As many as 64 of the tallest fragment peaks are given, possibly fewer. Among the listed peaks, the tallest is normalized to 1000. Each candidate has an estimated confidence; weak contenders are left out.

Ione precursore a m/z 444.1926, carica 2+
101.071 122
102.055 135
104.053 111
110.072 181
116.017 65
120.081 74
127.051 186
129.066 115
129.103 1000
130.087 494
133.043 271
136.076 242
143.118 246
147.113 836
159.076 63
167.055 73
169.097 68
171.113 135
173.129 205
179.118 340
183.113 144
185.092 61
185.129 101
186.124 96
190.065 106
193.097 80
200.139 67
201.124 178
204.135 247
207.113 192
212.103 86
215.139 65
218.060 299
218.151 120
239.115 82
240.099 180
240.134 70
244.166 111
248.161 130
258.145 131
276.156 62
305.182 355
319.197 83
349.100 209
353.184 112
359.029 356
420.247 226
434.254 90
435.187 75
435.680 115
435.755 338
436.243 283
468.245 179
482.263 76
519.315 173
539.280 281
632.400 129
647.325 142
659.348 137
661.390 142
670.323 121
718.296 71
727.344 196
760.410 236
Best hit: C(cam)GMAYTGK
Probability: 99%
Could also be: n/a
Precursor error: +3.3 ppm | Intensity explained: 45% | Measured neutral mass: 886.371 Da | Stretches of unproven order: none
Marked peaks:
104.053 → imm. M
129.103 → y1-H2O
130.087 → y1-NH3
133.043 → a1
136.076 → imm. Y
147.113 → y1
186.124 → y2-H2O
190.065 → a2
204.135 → y2
218.060 → b2
305.182 → y3
349.100 → b3
435.187 → precursor-H2O++
435.680 → precursor-NH3++
468.245 → y4
539.280 → y5
670.323 → y6
727.344 → y7

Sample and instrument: This sample is of Homo sapiens origin. Experimental condition: material: colorectal tissue, microdissected cells (FFPE); clinical group: cancer. Fragmentation type: HCD.